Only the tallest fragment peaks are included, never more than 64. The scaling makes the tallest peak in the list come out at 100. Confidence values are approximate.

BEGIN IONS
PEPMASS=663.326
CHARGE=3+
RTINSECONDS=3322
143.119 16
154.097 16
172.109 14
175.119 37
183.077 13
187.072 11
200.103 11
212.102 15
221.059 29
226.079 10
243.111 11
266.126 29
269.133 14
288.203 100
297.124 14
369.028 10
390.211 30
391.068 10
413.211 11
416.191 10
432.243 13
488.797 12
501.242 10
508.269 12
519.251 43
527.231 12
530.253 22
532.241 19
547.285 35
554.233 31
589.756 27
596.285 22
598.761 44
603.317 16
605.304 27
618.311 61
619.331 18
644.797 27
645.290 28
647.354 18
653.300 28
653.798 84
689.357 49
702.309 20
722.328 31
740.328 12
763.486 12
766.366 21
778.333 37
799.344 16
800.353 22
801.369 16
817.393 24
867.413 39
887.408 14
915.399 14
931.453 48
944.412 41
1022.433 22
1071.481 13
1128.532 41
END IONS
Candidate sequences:
1) HQSSNVSFGINQAVETNR, probability 99%
PTMs: none | Chemical formula: C82H130N28O30 | Theoretical neutral mass: 1986.9508 Da | Share of listed intensity explained: 33% | Cleavages seen: 12 of 17 | Protein: Penicillin-binding protein 1A (ponA, Q04707) | Measured neutral mass: 1986.956 Da
Peak labels: [(175.119, "y1"), (390.211, "y3"), (519.251, "y4"), (618.311, "y5"), (689.357, "y6"), (931.453, "y8"), (266.126, "b2"), (554.233, "b5"), (653.300, "b6"), (740.328, "b7"), (887.408, "b8"), (944.412, "b9"), (501.242, "y4-H2O"), (766.366, "y14-NH3^2"), (722.328, "b7-H2O"), (413.211, "GINQ internal")]

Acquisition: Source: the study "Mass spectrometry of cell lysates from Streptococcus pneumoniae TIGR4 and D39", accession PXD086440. Species listed for the study: Streptococcus pneumoniae TIGR4 and Streptococcus pneumoniae D39. The sample: strain: TIGR4; genotype: wild type; material: cell lysate; extract: size-exclusion fractions 4-5, >10 kDa, SDS-PAGE band. The digest was prepared with trypsin. The mass spectrometer used for acquisition was Q Exactive HF.